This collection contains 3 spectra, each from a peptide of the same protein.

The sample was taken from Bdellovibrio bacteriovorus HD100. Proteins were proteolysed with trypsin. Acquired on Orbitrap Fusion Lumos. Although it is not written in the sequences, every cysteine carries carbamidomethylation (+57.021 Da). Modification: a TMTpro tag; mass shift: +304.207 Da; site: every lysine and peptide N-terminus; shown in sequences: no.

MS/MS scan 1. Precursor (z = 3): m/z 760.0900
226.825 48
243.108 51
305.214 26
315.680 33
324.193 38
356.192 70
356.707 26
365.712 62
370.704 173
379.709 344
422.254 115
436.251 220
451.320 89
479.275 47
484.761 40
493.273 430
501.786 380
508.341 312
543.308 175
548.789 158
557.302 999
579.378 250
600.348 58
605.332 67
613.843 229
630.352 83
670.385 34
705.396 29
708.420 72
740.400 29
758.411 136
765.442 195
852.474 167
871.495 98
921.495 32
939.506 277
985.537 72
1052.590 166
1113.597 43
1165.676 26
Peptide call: THSQINQILSSGEAGK 0.99
What each peak is: 451.320 y1 | 508.341 y2 | 579.378 y3 | 708.420 y4 | 765.442 y5 | 852.474 y6 | 939.506 y7 | 1052.590 y8 | 1165.676 y9 | 630.352 b3 | 315.680 b3++ | 758.411 b4 | 379.709 b4++ | 871.495 b5 | 436.251 b5++ | 985.537 b6 | 493.273 b6++ | 1113.597 b7 | 557.302 b7++ | 613.843 b8++ | 670.385 b9++ | 921.495 y7-H2O | 740.400 b4-H2O | 370.704 b4-H2O++ | 484.761 b6-NH3++ | 548.789 b7-NH3++ | 605.332 b8-NH3++ | 243.108 internal-NQ | 356.192 internal-QIN | 305.214 cleaved tag

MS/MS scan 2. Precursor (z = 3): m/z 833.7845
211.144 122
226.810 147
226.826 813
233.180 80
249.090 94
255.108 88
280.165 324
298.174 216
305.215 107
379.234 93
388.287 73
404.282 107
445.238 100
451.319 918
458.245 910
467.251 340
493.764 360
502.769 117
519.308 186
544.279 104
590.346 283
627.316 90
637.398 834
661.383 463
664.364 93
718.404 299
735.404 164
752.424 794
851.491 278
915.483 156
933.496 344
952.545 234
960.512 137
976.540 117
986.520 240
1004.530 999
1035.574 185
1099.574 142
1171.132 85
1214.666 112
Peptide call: VDAAGNTAPLSVM(+15.99)TVDWK 0.99
What each peak is: 451.319 y1 | 637.398 y2 | 752.424 y3 | 851.491 y4 | 952.545 y5 | 1099.574 y6 | 404.282 b1 | 519.308 b2 | 590.346 b3 | 661.383 b4 | 718.404 b5 | 933.496 b7 | 1004.530 b8 | 1214.666 b10 | 735.404 y3-NH3 | 1035.574 y6-CH4SO | 915.483 b7-H2O | 986.520 b8-H2O | 976.540 a8 | 211.144 internal-PL | 249.090 internal-M(+15.99)T | 280.165 internal-PLS-H2O | 298.174 internal-PLS | 544.279 internal-PLSVM(+15.99) | 305.215 cleaved tag

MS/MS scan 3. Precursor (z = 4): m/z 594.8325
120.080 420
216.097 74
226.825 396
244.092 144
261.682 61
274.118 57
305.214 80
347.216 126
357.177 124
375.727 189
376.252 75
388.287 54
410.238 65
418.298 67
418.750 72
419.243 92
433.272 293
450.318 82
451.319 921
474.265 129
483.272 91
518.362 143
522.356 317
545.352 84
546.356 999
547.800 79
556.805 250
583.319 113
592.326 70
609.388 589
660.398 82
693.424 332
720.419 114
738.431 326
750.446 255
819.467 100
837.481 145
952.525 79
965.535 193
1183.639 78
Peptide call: AGIFGSQFAIQDVESAK 0.99
What each peak is: 451.319 y1 | 522.356 y2 | 261.682 y2++ | 609.388 y3 | 738.431 y4 | 952.525 y6 | 376.252 b1 | 433.272 b2 | 546.356 b3 | 693.424 b4 | 750.446 b5 | 837.481 b6 | 965.535 b7 | 1183.639 b9 | 720.419 y4-H2O | 819.467 b6-H2O | 518.362 a3 | 216.097 internal-SQ | 244.092 internal-QD | 357.177 internal-IQD | 120.080 imm F | 305.214 cleaved tag

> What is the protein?
Uncharacterized protein (Bd2436, Q6MKF8).

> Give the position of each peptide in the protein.
THSQINQILSSGEAGK (125-140), AGIFGSQFAIQDVESAK (204-220), VDAAGNTAPLSVMTVDWK (547-564).

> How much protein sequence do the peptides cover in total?
Residue count: 51 covered of 699 total (7%).